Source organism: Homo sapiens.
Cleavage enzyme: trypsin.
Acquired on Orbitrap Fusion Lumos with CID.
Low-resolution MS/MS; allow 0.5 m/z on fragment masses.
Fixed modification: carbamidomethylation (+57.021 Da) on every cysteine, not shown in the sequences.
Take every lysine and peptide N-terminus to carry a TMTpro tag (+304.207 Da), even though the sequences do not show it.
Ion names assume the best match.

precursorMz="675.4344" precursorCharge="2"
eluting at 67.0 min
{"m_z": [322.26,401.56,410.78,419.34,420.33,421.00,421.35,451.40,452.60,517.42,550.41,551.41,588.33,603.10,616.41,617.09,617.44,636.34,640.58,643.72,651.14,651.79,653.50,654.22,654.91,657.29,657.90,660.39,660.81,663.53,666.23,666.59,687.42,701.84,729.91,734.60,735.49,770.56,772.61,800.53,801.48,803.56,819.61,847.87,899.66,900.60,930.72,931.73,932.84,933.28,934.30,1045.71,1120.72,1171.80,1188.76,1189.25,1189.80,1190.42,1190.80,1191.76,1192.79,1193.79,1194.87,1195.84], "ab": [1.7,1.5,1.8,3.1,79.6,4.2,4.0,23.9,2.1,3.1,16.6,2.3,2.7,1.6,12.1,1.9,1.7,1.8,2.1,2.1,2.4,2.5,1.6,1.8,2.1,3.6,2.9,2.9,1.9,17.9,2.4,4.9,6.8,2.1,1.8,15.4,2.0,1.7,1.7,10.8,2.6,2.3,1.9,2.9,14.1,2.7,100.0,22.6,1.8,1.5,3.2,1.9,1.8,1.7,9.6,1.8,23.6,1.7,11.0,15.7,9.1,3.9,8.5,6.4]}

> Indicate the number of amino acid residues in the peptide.
It has 7 residues.

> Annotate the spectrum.
  451.40 y1
  550.41 y2
  663.53 y3
  734.60 y4
  930.72 y6
  420.33 b1
  517.42 b2
  616.41 b3
  687.42 b4
  800.53 b5
  899.66 b6
  588.33 a3
  666.59 parent-H2O^2
  551.41 y2 isotope
  735.49 y4 isotope
  801.48 b5 isotope
  900.60 b6 isotope
  931.73 y6 isotope

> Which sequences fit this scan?
DPVAIVK
P(correct): 0.99

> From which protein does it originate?
Large ribosomal subunit protein uL13m (MRPL13, Q9BYD1), residues 99 to 105.

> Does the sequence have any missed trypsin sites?
Zero missed sites.

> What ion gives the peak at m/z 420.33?
m/z 420.33 represents b1, namely the first residue (D), charge 1+.